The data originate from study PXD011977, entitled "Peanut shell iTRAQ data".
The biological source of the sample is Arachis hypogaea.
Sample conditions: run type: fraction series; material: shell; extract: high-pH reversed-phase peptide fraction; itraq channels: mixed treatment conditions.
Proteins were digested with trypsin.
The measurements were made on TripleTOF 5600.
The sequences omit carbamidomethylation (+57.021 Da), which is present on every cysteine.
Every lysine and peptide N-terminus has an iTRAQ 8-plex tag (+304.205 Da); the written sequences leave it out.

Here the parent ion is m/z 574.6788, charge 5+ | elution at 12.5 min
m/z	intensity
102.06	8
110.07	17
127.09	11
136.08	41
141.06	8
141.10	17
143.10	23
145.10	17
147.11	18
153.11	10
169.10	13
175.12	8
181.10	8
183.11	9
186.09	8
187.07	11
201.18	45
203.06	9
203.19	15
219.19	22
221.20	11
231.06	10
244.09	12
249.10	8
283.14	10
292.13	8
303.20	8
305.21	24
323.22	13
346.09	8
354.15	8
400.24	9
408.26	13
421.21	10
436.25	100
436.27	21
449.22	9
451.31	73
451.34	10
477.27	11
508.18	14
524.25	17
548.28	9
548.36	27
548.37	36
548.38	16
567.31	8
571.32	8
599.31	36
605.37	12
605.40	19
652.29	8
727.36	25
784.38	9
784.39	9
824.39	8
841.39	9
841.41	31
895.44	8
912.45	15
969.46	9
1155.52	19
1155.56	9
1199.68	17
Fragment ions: 451.31 [y1], 548.37 [y2], 605.40 [y3], 303.20 [y3^2], 1199.68 [y11], 436.25 [b1], 599.31 [b2], 727.36 [b3], 784.39 [b4], 841.41 [b5], 912.45 [b6], 969.46 [b7], 1155.52 [b9], 824.39 [b5-17], 895.44 [b6-17], 408.26 [a1], 571.32 [a2], 141.10 [internal-AP-28], 169.10 [internal-AP], 186.09 [internal-QG], 187.07 [internal-GE], 203.06 [internal-DD-28], 231.06 [internal-DD], 346.09 [internal-DDD], 136.08 [imm Y], 305.21 [tag ion]
Assignment: MYQGGAGGEVDDDAPPAGGSGAGPK
How sure: firm
Modified residues: only the fixed ones
Molecular formula: C107[13C]14H189N33[15N]2O43S
Share of listed intensity explained: 54%
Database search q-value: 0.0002
Protein: Heat shock cognate 70 kDa protein (Ahy_A04g017187, A0A445DA98)
Taxon: Arachis hypogaea
Neutral mass: 2868.358 Da
Order taken from the database: G8-E9, V10-A14, P15-A22